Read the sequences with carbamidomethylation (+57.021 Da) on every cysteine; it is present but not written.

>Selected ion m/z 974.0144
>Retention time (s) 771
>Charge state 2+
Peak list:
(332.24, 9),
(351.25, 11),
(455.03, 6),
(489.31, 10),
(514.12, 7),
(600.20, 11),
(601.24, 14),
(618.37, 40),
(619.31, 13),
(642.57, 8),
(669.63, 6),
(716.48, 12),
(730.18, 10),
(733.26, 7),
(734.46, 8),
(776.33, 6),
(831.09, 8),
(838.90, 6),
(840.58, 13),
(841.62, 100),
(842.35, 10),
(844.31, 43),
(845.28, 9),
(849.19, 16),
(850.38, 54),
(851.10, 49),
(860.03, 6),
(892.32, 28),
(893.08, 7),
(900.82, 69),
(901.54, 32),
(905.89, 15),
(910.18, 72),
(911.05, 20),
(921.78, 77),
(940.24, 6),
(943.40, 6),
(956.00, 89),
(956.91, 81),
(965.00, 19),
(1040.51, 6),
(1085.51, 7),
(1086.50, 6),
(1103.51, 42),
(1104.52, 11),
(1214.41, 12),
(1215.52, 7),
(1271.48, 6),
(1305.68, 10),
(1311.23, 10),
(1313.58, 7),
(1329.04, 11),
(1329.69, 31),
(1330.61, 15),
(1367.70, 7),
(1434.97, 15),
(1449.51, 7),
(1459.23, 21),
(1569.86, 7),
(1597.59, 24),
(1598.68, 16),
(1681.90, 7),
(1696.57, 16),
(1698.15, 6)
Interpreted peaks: y4 489.31; y5 618.37; y6 733.26; y9 1103.51; y11 1305.68; y12 1434.97; y13 1597.59; y14 1696.57; y14²⁺ 849.19; y15²⁺ 905.89; b7 844.31; b10 1214.41; b11 1329.69; b14²⁺ 850.38; b15²⁺ 900.82; y5-H2O 600.20; y9-H2O 1085.51; b3-H2O 332.24; b13-NH3 1569.86; b14-H2O 1681.90; precursor-H2O²⁺ 965.00; y5 13C 619.31; b7 13C 845.28; y9 13C 1104.52; b10 13C 1215.52; b11 13C 1330.61; y13 13C 1598.68
Match: HLVYESDKNKDEKLTK
Match confidence: 0.99
PTMs: none
Error: +1.7 ppm
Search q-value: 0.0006
Taxon: Homo sapiens
Neutral mass: 1946.014 Da
Order not fixed by the main ion series: S6-D7, K8-K10, K13-L14

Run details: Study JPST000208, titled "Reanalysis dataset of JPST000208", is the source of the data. Sampled organism(s): Homo sapiens. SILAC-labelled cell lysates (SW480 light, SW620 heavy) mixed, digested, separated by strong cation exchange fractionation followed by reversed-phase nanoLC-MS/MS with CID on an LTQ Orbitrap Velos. The sample: material: cultured cells; health: colorectal cancer; mixed cell lines: SW480 (non-metastatic) and SW620 (metastatic). The digestion used trypsin. Mass spectrometer used: LTQ Orbitrap Velos. Fragment m/z values are accurate only to about 0.5.